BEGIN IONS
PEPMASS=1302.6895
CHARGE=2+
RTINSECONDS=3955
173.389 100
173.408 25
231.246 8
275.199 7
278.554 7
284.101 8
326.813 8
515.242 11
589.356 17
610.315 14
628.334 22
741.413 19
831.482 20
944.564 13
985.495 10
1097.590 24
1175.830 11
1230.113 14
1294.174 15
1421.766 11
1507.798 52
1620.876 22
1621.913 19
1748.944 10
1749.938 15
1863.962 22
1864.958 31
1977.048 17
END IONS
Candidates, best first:
1) ADVQTLLDQISEM[+15.9949]TVIELSELLK (prob. 0.90)
Calculated mass: 2603.3616 Da; Precursor mass error: +1.1 ppm; Backbone bonds with an ion: 9 of 22; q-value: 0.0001; From protein: Large ribosomal subunit protein bL12 (rplL, A0A0D8FXJ3); Location: 2-24; Organism: Ferrimicrobium acidiphilum; Observed mass: 2603.364 Da
Annotated peaks: b5 515.242, y5 589.356, b6-H2O 610.315, b6 628.334, b7 741.413, y7 831.482, y8 944.564, b10 1097.590, prec-NH3²⁺ 1294.174, y13 1507.798, y14 1620.876, y15 1748.944, y15 M+1 1749.938, y16 1863.962, y16 M+1 1864.958, y17 1977.048

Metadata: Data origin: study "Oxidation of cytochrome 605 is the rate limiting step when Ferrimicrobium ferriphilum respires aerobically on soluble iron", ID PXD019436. Sample organism: Ferrimicrobium acidiphilum DSM 19497. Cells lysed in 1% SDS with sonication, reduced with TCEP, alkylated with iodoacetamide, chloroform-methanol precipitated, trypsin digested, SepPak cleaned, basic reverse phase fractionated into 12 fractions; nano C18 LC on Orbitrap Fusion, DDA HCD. Sample details: run type: fraction series; strain: DSM 19497; material: cells; fraction: basic reverse phase fraction 05. Digestion: trypsin. Fragmentation by HCD; spectra measured on Orbitrap Fusion.